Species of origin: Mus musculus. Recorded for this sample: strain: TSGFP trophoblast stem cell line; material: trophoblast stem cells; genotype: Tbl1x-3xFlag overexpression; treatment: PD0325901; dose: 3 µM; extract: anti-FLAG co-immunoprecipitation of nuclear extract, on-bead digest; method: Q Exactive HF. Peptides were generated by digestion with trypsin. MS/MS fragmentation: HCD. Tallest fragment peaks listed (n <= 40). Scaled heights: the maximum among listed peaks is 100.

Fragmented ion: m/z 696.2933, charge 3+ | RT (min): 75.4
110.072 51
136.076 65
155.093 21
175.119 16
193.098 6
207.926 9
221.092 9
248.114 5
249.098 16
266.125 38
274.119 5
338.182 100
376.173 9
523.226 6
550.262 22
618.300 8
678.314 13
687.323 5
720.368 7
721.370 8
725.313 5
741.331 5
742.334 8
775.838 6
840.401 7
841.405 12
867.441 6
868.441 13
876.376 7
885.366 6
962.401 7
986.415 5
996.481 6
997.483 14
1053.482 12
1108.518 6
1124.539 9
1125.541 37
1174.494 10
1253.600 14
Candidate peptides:
1) YGDGGSTFQSTTGHC(+45.99)VHMR | 0.90
Mods: methylthio (MMTS) blocking on C15
Formula: C85H127N27O29S3
Error: +6.0 ppm
Order not fixed by the main ion series: G4-S6, F8-Q9, S10-T11, G13-M18
Marked peaks:
- 175.119: y1
- 885.366: y7
- 986.415: y8
- 1174.494: y10
- 725.313: y12^2
- 775.838: y13^2
- 876.376: y16^2
- 962.401: y18^2
- 221.092: b2
- 193.098: a2
- 110.072: imm(H)
- 136.076: imm(Y)
Likely also present: HQQEFAVPDYR, 2+, precursor 695.33. Ions: b2 266.125, y2 338.182, b4 523.226, y4 550.262, y6 720.368, b6 741.331, b7 840.401, y7 867.441, y8 996.481, y9 1124.539